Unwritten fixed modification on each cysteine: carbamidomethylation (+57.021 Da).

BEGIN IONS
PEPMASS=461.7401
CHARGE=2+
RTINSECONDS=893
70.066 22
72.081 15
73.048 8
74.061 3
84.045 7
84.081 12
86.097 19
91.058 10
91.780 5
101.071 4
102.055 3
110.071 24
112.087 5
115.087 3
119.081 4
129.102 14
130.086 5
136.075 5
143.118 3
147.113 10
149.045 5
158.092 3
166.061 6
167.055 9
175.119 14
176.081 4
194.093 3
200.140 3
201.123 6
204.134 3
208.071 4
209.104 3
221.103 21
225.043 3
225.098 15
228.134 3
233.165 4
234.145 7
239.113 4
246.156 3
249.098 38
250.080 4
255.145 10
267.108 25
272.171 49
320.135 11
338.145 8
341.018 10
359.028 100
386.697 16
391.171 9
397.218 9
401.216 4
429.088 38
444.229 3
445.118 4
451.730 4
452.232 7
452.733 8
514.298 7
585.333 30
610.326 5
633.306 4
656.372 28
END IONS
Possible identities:
- EHAALEPR [0.99]
Elemental formula: C39H63N13O13
Theoretical neutral mass: 921.4668 Da
Share of listed intensity explained: 46%
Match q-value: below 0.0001
Taxon: Mus musculus
Interpreted peaks:
mz,ion
70.07,P immonium
84.05,E-H2O immonium
86.10,L/I immonium
102.06,a1
110.07,H immonium
112.09,R-NH3 immonium
158.09,y1-NH3
175.12,y1
209.10,internal-HA
239.11,a2
249.10,b2-H2O
255.15,y2-NH3
267.11,b2
272.17,y2
320.14,b3-H2O
338.15,b3
391.17,b4-H2O
397.22,y7²⁺
401.22,y3
452.73,parent-H2O²⁺
514.30,y4
585.33,y5
656.37,y6

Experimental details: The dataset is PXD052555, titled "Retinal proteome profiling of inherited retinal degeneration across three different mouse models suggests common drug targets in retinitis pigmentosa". Source species: Mus musculus. Frozen retinas ground in liquid nitrogen, lysed in SDC buffer, reduced with TCEP, alkylated with chloroacetamide, digested with Lys-C and trypsin, desalted on C18; label-free DDA LC-MS/MS on Q Exactive, MaxQuant/MaxLFQ quantification. Sample details: material: retina; genotype: Pde6b rd10 homozygous; health: retinitis pigmentosa model; time: postnatal day 38; setting: dark rearing to postnatal day 28, then cyclic light rearing for 9 days; sex: female. Protease: trypsin. Spectra were acquired by HCD fragmentation; the instrument was Q Exactive.